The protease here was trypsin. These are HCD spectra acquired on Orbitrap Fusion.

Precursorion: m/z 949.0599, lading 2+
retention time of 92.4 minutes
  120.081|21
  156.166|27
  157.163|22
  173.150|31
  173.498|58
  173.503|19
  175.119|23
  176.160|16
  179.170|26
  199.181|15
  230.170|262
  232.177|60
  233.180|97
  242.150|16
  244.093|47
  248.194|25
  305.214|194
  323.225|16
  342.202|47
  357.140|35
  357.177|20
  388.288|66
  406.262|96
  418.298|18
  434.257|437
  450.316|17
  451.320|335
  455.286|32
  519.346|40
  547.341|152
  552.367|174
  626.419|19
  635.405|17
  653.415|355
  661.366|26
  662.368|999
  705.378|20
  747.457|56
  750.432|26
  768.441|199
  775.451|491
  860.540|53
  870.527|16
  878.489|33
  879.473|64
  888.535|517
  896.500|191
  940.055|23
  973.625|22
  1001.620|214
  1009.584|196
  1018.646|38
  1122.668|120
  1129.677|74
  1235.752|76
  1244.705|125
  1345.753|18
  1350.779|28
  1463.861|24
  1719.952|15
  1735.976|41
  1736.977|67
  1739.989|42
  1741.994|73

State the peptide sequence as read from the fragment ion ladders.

Neutral mass 1896.105 Da (precursor m/z 949.0599, 2+).

y series, read from the C-terminus, starting from water plus a proton (19.018):
y1 451.320: +432.302 = K(+304.21)
y2 552.367: +101.047 = T
y3 653.415: +101.048 = T
y4 768.441: +115.026 = D
y5 896.500: +128.059 = Q
y6 1009.584: +113.084 = L/I
y7 1122.668: +113.084 = L/I
y8 1235.752: +113.084 = L/I
y9 1350.779: +115.027 = D
y10 1463.861: +113.082 = L/I
From the last y ion to the intact peptide (MH+): 433.25 = E with the terminal +304.21

Start at 1.007 (a proton) and follow the b series from the N-terminus:
b1 434.257: +433.250 = E with the terminal +304.21
b2 547.341: +113.084 = L/I
b3 662.368: +115.027 = D
b4 775.451: +113.083 = L/I
b5 888.535: +113.084 = L/I
b6 1001.620: +113.085 = L/I
b7 1129.677: +128.057 = Q
b8 1244.705: +115.028 = D
b9 1345.753: +101.048 = T
Going from the last b ion to the whole peptide (MH+ minus water): 533.35 = maybe K(+304.21) + T; order not shown

It matches (+304.21)-ELDILLQDTTK(+304.21), which is 1896.106 Da by calculation. These steps cannot tell L from I.

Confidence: 0.99
Identified fragments:
  451.320 y1
  552.367 y2
  653.415 y3
  768.441 y4
  896.500 y5
  1009.584 y6
  1122.668 y7
  1235.752 y8
  1350.779 y9
  1463.861 y10
  434.257 b1
  547.341 b2
  662.368 b3
  775.451 b4
  888.535 b5
  1001.620 b6
  1129.677 b7
  1244.705 b8
  1345.753 b9
  635.405 y3-H2O
  750.432 y4-H2O
  878.489 y5-H2O
  879.473 y5-NH3
  870.527 b5-H2O
  406.262 a1
  519.346 a2
  747.457 a4
  860.540 a5
  973.625 a6
  940.055 parent-H2O 2+
  242.150 int(LQ)
  244.093 int(QD)
  342.202 int(LDI)
  357.177 int(LQD)
  455.286 int(LDIL)
  305.214 tag ion